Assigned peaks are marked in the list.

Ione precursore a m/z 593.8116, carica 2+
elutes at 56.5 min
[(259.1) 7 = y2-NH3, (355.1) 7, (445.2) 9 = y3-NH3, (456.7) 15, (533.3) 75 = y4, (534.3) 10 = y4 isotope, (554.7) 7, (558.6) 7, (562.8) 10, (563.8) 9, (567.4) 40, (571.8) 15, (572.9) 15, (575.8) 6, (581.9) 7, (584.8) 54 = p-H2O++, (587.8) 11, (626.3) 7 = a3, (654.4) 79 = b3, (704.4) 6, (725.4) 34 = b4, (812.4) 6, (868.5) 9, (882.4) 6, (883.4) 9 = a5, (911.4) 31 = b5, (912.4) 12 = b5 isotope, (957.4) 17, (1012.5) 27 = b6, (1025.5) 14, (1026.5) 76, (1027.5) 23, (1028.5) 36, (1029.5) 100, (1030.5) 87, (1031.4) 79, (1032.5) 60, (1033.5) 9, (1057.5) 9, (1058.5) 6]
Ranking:
1. (tmtpro)-GYEAWTR - 95%
Mods: a TMTpro tag on the N-terminus; Mass error: -1.4 ppm; Backbone bonds with an ion: 4 of 6; Protein's organism: Streptomyces formicae; Observed mass: 1185.609 Da; Residues the ladder does not order: G1-E3

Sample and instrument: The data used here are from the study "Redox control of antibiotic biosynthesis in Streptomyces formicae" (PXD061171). The sample was prepared from Streptomyces formicae. Sample conditions: material: whole-cell biomass; medium: SFM agar; time: 5 days growth. Digestion was done with trypsin. MS instrument: Orbitrap Eclipse | fragmentation: CID. Fragment tolerance: 0.5 m/z.